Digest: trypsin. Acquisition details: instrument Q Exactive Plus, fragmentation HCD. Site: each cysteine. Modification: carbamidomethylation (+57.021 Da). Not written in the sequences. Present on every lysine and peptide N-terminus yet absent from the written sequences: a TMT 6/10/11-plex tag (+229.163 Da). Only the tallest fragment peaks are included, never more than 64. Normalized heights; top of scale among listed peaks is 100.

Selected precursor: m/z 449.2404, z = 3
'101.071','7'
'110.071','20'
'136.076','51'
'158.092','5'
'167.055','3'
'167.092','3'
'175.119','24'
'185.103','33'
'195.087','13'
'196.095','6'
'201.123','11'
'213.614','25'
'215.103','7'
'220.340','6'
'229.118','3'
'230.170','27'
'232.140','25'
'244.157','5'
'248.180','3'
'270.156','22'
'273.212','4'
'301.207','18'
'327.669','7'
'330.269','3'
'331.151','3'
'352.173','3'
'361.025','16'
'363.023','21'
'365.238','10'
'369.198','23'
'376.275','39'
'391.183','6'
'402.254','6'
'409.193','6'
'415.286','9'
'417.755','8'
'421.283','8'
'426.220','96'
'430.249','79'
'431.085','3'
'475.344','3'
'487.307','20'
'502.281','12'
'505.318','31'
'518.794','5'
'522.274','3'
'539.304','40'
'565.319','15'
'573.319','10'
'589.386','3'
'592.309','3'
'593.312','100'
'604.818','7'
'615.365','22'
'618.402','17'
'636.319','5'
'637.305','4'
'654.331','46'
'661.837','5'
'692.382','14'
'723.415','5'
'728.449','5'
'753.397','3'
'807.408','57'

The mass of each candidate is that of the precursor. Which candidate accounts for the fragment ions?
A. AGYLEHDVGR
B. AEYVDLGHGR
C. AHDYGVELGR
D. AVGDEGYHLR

B, AEYVDLGHGR. The matched b and y ions number 3 for A, 16 for B, 3 for C and 2 for D.

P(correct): 0.99
Labelled peaks:
175.119: y1
232.140: y2
369.198: y3
185.103: y3++
426.220: y4
213.614: y4++
539.304: y5
270.156: y5++
654.331: y6
327.669: y6++
753.397: y7
301.207: b1
430.249: b2
593.312: b3
692.382: b4
807.408: b5
158.092: y1-NH3
352.173: y3-NH3
409.193: y4-NH3
522.274: y5-NH3
636.319: y6-H2O
637.305: y6-NH3
273.212: a1
402.254: a2
565.319: a3
167.092: GH-CO internal
195.087: GH internal
201.123: DL-CO internal
215.103: VD internal
229.118: DL internal
110.071: Imm-H
136.076: Imm-Y
230.170: tag ion